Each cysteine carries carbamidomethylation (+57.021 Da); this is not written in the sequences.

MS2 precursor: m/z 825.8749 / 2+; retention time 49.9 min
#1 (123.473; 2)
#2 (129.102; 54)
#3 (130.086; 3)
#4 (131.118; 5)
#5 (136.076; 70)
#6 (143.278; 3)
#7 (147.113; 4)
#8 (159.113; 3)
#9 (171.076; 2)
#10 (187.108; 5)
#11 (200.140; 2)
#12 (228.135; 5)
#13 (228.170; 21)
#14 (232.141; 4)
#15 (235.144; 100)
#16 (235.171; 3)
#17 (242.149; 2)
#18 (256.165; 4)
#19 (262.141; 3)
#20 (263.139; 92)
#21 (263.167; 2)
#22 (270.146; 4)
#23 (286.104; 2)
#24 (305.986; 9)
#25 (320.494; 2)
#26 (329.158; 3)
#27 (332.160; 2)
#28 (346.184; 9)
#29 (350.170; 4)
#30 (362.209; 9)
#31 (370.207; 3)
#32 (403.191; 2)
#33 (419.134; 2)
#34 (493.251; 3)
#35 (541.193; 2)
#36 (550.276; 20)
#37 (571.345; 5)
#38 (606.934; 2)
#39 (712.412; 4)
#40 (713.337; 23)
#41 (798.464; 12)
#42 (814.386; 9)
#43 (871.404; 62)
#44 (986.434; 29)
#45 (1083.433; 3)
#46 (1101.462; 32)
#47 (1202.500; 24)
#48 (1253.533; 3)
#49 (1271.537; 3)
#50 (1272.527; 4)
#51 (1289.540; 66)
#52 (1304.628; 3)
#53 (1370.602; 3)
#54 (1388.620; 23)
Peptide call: VYVSTDDGTYGFNGR 0.99
Molecular formula: C72H103N19O26
Calculated mass: 1649.7322 Da
Precursor mass error: +1.9 ppm
Bond coverage: 11 of 14
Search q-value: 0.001
Stretches of unproven order: V1-Y2, T5-D6, G14-R15
Peak assignments: 136.076 -> Imm-Y, 159.113 -> internal VS-CO, 187.108 -> internal VS, 232.141 -> y2+, 235.144 -> a2+, 263.139 -> b2+, 329.158 -> y3-NH3+, 332.160 -> internal YVS-H2O, 346.184 -> y3+, 350.170 -> internal YVS, 362.209 -> b3+, 493.251 -> y4+, 550.276 -> y5+, 713.337 -> y6+, 814.386 -> y7+, 871.404 -> y8+, 986.434 -> y9+, 1101.462 -> b10+, 1202.500 -> y11+, 1271.537 -> y12-H2O+, 1272.527 -> y12-NH3+, 1289.540 -> y12+, 1370.602 -> y13-H2O+, 1388.620 -> y13+

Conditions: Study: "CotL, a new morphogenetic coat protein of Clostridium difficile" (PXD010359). The biological source of the sample is Clostridioides difficile 630. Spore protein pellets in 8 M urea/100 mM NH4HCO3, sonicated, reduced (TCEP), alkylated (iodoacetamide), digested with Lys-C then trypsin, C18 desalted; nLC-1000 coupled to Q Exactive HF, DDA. Sample details: strain: 630; material: spores; extract: total spore proteins, urea 8 M. The protease here was trypsin. Precursors were fragmented using HCD; instrument: Q Exactive HF.